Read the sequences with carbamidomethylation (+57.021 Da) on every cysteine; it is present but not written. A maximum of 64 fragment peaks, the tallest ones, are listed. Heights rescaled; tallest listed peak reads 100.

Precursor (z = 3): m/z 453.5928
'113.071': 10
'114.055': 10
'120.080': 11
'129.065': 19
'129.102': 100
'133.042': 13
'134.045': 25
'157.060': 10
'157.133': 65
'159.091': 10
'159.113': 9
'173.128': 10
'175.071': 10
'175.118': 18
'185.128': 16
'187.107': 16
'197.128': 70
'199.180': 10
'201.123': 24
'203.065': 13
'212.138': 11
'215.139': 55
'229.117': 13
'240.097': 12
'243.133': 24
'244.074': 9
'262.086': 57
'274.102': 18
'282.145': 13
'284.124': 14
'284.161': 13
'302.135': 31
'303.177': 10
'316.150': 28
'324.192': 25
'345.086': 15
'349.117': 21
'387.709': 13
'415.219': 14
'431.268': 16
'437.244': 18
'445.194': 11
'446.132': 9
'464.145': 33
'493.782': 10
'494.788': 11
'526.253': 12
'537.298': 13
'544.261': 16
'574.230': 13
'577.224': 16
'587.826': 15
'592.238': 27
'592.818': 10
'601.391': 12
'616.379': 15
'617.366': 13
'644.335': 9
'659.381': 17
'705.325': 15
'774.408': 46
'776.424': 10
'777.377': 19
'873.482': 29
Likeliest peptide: ALTSLVDEVKQR (prob. 99%)
Modified residues: none | Monoisotopic mass: 1357.7565 Da | Explained intensity: 24% | Backbone bonds with an ion: 9 of 11 | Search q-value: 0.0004 | Neutral mass: 1357.757 Da | Residues whose order the peaks leave open: A1-L2, E8-V9
Fragment assignments:
'113.071': 10 <?>
'114.055': 10 <?>
'120.080': 11 <?>
'129.065': 19 <?>
'129.102': 100 <?>
'133.042': 13 <?>
'134.045': 25 <?>
'157.060': 10 <?>
'157.133': 65 <a2>
'159.091': 10 <?>
'159.113': 9 <?>
'173.128': 10 <?>
'175.071': 10 <?>
'175.118': 18 <y1>
'185.128': 16 <b2>
'187.107': 16 <?>
'197.128': 70 <?>
'199.180': 10 <?>
'201.123': 24 <?>
'203.065': 13 <?>
'212.138': 11 <?>
'215.139': 55 <?>
'229.117': 13 <?>
'240.097': 12 <?>
'243.133': 24 <?>
'244.074': 9 <?>
'262.086': 57 <?>
'274.102': 18 <?>
'282.145': 13 <?>
'284.124': 14 <?>
'284.161': 13 <?>
'302.135': 31 <?>
'303.177': 10 <y2>
'316.150': 28 <?>
'324.192': 25 <?>
'345.086': 15 <?>
'349.117': 21 <?>
'387.709': 13 <y6^2+>
'415.219': 14 <SLVD internal>
'431.268': 16 <y3>
'437.244': 18 <y7^2+>
'445.194': 11 <?>
'446.132': 9 <?>
'464.145': 33 <?>
'493.782': 10 <y8^2+>
'494.788': 11 <?>
'526.253': 12 <?>
'537.298': 13 <y9^2+>
'544.261': 16 <?>
'574.230': 13 <?>
'577.224': 16 <?>
'587.826': 15 <y10^2+>
'592.238': 27 <?>
'592.818': 10 <b11^2+>
'601.391': 12 <?>
'616.379': 15 <?>
'617.366': 13 <?>
'644.335': 9 <?>
'659.381': 17 <y5>
'705.325': 15 <?>
'774.408': 46 <y6>
'776.424': 10 <?>
'777.377': 19 <?>
'873.482': 29 <y7>

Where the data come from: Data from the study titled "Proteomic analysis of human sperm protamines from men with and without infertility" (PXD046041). This sample is of Homo sapiens origin. The proteins were cleaved with trypsin. Tandem mass spectra were obtained on Orbitrap Fusion Lumos.